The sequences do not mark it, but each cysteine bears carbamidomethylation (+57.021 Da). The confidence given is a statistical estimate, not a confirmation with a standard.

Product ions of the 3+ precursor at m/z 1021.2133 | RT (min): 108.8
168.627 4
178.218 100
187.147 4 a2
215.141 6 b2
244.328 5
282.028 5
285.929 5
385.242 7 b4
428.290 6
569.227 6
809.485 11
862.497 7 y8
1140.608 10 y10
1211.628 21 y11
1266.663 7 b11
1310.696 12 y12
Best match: TIVAINK[GG]DPEAPIFQVADYGIVADLFK (90%)
Modified residues: a diglycine remnant of ubiquitin on K7
Formula: C142H221N33O42
Calculated monoisotopic mass: 3060.6172 Da
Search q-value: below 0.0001
Source protein: Electron transfer flavoprotein subunit alpha, mitochondrial (ETFA, P13804)
Precursor neutral mass: 3060.618 Da
Order taken from the database: T1-I2, V3-A4, I5-A11, P12-Q15, D18-Y19, G20-K27

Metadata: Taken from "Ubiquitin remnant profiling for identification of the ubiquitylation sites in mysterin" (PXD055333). The origin of the sample is Homo sapiens. Sample details: strain: HEK293T; material: cells; genotype: mysterin wild type overexpression; extract: K-ε-GG ubiquitin remnant peptide enrichment. Protease for the digest: trypsin. Fragment spectra were generated by HCD and measured on Orbitrap Fusion Lumos.